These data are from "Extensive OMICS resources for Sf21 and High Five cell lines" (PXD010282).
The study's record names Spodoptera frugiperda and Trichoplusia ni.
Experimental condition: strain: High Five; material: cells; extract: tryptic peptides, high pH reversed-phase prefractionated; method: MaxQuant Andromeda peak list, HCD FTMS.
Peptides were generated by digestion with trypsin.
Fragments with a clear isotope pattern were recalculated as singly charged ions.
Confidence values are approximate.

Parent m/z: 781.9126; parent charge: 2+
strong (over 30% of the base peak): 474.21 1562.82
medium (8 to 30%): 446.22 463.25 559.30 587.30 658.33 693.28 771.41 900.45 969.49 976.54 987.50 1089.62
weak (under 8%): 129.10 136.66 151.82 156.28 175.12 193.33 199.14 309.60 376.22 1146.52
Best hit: (pyro)-QGAPHIALESISTQK
Conf.: 99%
Calculated monoisotopic mass: 1561.8100 Da
Mass error: +0.4 ppm
Bonds covered: 8 of 14
Source protein: Pentatricopeptide repeat-containing protein 2, mitochondrial-like (LOC113504744, A0A7E5WRQ0)
Residues: 240-254
Taxon: Trichoplusia ni
Precursor neutral mass: 1561.811 Da
Order not shown by the fragments: Q1-H5, T13-K15
Marked peaks:
ion	m/z
y1-H2O	129.10
y3	376.22
y4-NH3	446.22
y4	463.25
b5	474.21
y5-NH3	559.30
b6	587.30
b7	658.33
b8	771.41
b9	900.45
b10-H2O	969.49
y9	976.54
b10	987.50
y10	1089.62
precursor	1562.82